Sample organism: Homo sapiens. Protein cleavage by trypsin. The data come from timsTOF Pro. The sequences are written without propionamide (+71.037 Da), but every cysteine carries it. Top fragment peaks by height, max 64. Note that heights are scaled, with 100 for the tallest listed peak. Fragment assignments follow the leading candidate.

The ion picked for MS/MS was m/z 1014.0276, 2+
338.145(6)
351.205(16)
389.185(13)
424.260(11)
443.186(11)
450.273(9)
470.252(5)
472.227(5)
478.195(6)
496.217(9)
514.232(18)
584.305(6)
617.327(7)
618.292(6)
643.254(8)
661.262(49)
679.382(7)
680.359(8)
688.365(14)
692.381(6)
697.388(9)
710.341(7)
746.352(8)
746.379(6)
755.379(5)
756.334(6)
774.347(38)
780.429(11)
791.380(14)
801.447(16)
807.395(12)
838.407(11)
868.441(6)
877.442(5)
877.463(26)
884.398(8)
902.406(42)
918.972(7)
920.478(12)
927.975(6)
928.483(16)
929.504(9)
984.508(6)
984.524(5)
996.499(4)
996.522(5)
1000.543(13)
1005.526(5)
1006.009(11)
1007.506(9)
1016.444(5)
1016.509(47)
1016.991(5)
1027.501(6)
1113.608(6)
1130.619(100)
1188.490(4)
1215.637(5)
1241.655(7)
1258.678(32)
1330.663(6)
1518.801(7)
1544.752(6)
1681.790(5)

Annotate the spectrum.
584.305 -> b_6 | 617.327 -> y_5 | 679.382 -> b_7-H2O | 680.359 -> b_7-NH3 | 688.365 -> y_6 | 697.388 -> b_7 | 801.447 -> y_7 | 868.441 -> y_16-H2O 2+ | 877.463 -> y_16 2+ | 918.972 -> y_17-H2O 2+ | 927.975 -> y_17 2+ | 929.504 -> y_8 | 1000.543 -> y_9 | 1027.501 -> b_10 | 1215.637 -> y_11 | 1330.663 -> y_12

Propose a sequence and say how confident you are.
ATTPVNIDSQAQLADDVLR
How sure: very high, 99%

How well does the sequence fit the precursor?
We calculate m/z 1014.0238, so the error is +3.7 ppm.

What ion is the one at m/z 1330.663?
Assignment for m/z 1330.663: y_12, i.e. the last 12 residues (DSQAQLADDVLR), charge 1+.

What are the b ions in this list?
b6, b7 and b10.

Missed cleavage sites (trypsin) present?
There are none.